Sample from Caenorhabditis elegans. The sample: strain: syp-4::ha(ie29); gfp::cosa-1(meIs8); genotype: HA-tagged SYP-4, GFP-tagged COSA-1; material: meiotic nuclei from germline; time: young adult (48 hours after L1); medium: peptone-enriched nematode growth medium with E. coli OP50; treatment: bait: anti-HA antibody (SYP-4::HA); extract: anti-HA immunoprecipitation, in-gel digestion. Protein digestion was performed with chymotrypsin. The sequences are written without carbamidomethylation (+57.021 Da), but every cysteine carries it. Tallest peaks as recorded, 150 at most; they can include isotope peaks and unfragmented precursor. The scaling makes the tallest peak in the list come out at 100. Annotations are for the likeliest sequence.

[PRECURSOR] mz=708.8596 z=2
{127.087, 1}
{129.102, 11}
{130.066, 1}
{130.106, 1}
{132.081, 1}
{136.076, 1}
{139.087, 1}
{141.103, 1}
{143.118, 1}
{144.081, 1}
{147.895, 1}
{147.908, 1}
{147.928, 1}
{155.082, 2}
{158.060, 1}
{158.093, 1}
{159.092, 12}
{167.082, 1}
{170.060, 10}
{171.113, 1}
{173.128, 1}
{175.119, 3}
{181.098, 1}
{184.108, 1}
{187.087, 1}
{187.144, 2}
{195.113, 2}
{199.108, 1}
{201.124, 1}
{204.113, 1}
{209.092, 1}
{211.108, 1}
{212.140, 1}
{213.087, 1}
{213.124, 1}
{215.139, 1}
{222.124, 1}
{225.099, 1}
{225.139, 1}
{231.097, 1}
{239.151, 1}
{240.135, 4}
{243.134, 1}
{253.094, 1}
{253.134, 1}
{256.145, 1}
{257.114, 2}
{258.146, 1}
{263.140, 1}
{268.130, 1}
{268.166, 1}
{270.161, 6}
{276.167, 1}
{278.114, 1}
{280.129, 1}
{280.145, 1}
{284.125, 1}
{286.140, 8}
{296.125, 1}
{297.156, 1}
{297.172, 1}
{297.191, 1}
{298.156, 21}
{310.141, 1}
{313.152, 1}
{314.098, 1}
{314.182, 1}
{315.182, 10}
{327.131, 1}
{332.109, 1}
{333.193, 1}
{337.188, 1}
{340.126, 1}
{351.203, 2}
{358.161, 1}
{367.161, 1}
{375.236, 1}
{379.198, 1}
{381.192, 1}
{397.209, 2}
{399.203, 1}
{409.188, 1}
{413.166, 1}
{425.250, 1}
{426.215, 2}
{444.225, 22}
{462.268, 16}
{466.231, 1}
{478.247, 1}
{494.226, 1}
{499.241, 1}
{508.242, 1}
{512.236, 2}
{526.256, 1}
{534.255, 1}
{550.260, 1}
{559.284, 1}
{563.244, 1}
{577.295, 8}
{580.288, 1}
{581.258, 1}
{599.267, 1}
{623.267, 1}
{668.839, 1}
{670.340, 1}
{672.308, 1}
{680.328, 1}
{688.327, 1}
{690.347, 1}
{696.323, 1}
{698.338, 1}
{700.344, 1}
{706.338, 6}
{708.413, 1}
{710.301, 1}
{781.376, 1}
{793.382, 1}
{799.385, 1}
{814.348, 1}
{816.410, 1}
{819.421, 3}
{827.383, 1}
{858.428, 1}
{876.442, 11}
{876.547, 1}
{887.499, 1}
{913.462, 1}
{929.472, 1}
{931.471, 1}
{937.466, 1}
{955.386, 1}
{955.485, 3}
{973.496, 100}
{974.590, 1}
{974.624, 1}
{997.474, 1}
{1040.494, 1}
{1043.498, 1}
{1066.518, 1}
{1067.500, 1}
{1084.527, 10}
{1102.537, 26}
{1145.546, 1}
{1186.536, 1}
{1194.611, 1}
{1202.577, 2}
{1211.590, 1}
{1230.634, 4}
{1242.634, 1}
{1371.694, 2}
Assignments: 127.087 internal-PG-CO, 143.118 internal-GL-CO, 155.082 internal-PG, 158.093 y1-NH3, 159.092 immonium W, 171.113 internal-GL, 173.128 internal-VT-CO, 175.119 y1, 201.124 internal-VT, 215.139 internal-LE-CO, 240.135 internal-KE-H2O, 243.134 internal-LE, 258.146 internal-KE, 268.166 internal-PGL, 276.167 y2, 284.125 internal-EPG, 297.172 b2-H2O, 298.156 b2-NH3, 314.098 internal-EDS-H2O, 315.182 b2, 332.109 internal-EDS, 358.161 internal-LED, 375.236 y3, 397.209 internal-EPGL, 426.215 b3-H2O, 444.225 b3, 462.268 y4, 478.247 y9-H2O^2+, 512.236 internal-PGLED, 559.284 y5-H2O, 577.295 y5, 580.288 b5-H2O, 599.267 internal-PGLEDS, 688.327 y6-H2O, 700.344 precursor-NH3^2+, 706.338 y6, 819.421 y7, 858.428 y8-H2O, 876.442 y8, 955.485 y9-H2O, 973.496 y9, 1084.527 y10-H2O, 1102.537 y10, 1230.634 y11
Candidate: WKEPGLEDSVTR
Confidence in the match: secure
Modified residues: none
Calculated monoisotopic mass: 1415.7045 Da
Error: +0.1 ppm
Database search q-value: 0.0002
Protein match: Complex I-B14.7 (nduf-11, Q17512)
Location: 35-46
Organism: Caenorhabditis elegans
Measured neutral mass: 1415.705 Da
Specificity: one end was not made by the enzyme
Residues whose order the peaks leave open: none